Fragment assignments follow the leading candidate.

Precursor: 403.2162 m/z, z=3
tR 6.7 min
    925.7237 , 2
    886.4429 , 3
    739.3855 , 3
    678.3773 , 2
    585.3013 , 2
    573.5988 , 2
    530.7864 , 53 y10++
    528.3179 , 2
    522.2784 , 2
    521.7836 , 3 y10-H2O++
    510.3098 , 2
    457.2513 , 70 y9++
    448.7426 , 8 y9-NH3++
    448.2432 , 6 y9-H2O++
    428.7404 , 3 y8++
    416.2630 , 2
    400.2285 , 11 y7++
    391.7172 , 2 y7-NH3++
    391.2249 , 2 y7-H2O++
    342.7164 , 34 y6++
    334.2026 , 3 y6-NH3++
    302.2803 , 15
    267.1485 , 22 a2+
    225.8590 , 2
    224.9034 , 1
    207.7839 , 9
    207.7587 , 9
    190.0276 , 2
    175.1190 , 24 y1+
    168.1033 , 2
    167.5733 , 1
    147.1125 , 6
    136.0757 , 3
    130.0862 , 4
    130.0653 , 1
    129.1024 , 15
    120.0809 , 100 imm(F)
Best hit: FFGGDRGAPKR
Match confidence: almost certain
Modified residues: none; Elemental formula: C54H82N18O14; Explained intensity: 79%; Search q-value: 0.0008; Protein match: Myelin basic protein (MBP, P02686); Position in protein: 178-188; Taxon: Homo sapiens; Neutral mass: 1206.627 Da; Residues the ladder does not order: R6-K10

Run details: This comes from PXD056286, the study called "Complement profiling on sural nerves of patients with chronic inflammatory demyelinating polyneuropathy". The sample comes from Homo sapiens. Sample details: material: sural nerve. Protease used: trypsin. The measurements used Q Exactive HF as the mass spectrometer and HCD for fragmentation.